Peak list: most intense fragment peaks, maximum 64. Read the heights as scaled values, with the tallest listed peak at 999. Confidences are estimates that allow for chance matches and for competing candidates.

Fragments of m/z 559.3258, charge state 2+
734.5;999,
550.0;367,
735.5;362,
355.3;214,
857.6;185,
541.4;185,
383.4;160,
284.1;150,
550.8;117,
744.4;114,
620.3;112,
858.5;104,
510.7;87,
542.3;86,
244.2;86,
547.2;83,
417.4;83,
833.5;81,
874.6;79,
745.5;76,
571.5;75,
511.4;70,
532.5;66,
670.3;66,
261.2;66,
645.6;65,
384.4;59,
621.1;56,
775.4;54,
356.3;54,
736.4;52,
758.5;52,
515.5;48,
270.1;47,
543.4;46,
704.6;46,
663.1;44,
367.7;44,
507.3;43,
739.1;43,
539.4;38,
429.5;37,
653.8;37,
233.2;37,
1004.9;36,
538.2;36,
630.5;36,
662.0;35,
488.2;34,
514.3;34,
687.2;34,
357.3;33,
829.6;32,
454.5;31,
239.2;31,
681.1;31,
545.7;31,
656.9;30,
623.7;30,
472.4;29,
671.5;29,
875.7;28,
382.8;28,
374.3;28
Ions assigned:
- 233.2: a2
- 244.2: y2
- 261.2: b2
- 374.3: b3
- 488.2: b4
- 550.0: precursor-18^2
- 630.5: y6
- 744.4: y7
- 758.5: b7-17
- 775.4: b7
- 857.6: y8
- 858.5: y8 iso1
- 874.6: b8
- 875.7: b8 iso1
Matches:
#1 IFINGMVVPK: almost certain, 99%
Mods: none; Molecular formula: C53H88N12O12S; Precursor error: +0.5 ppm; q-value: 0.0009; Order not shown by the fragments: I1-F2, G5-V7, P9-K10

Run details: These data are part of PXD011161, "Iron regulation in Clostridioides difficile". Sample origin: Clostridioides difficile 050-P50-2011. Cells lysed by sonication in urea/thiourea/CHAPS buffer, acetone precipitation, SDS-PAGE with lanes cut into 10 slices, in-gel trypsin digestion; nanoLC (self-packed C18, 80 min acetic acid/acetonitrile gradient) on an Orbitrap Elite. Sample conditions: material: cells (cytoplasmic proteome); genotype: wild type; treatment: high iron; dose: 15 µM iron; time: exponential growth phase; medium: Clostridium difficile minimal medium (CDMM). The proteins had been digested by trypsin. Setup: LTQ Orbitrap Elite, CID. MS2 resolution: low (0.5 m/z tolerance).